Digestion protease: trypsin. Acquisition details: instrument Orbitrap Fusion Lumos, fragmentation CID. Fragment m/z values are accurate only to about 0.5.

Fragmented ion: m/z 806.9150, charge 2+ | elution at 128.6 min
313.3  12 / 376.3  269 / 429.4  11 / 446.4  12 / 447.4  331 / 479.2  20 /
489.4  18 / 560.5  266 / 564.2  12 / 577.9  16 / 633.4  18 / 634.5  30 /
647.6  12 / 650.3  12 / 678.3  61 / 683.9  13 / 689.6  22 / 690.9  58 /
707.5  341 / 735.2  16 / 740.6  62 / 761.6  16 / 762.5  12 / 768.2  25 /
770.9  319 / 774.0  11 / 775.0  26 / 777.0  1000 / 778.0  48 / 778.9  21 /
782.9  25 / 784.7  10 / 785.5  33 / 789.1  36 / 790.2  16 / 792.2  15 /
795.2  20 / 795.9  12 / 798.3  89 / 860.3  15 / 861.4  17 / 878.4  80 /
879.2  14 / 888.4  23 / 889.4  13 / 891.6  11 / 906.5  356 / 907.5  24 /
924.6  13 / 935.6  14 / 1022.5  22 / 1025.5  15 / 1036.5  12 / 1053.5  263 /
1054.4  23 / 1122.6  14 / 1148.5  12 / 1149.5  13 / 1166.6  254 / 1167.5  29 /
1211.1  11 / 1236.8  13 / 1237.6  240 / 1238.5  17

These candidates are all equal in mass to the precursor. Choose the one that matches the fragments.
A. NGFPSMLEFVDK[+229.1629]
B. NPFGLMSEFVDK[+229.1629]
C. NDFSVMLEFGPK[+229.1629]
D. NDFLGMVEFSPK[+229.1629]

The answer is D.

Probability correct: 90%
Interpreted peaks:
* 376.3 = y1
* 560.5 = y3
* 707.5 = y4
* 678.3 = b6
* 906.5 = b8
* 1053.5 = b9
* 1237.6 = b11
* 689.6 = y4-H2O
* 888.4 = b8-H2O
* 878.4 = a8
* 798.3 = prec-H2O^2
* 907.5 = b8 iso1
* 1054.4 = b9 iso1
* 1238.5 = b11 iso1